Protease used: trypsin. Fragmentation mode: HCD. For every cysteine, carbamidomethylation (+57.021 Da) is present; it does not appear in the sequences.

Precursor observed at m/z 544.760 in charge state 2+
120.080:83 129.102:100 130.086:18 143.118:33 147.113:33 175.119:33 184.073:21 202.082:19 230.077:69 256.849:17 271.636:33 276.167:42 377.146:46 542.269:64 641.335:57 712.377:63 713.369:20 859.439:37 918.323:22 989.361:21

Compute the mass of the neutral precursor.
It is 1087.505 Da, since (m/z − 1.00728) × 2 gives that value.

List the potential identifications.
1. NDFAVHETR [0.99]

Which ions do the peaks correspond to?
175.119 → y1
276.167 → y2
542.269 → y4
271.636 → y4 2+
641.335 → y5
712.377 → y6
859.439 → y7
230.077 → b2
377.146 → b3
202.082 → a2
120.080 → imm(F)

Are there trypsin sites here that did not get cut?
No site was missed.

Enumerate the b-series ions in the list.
b2 and b3.

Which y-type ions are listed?
y1, y2, y4, y5, y6 and y7.

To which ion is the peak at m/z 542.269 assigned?
m/z 542.269, ion y4, the last 4 residues (HETR), charge 1+.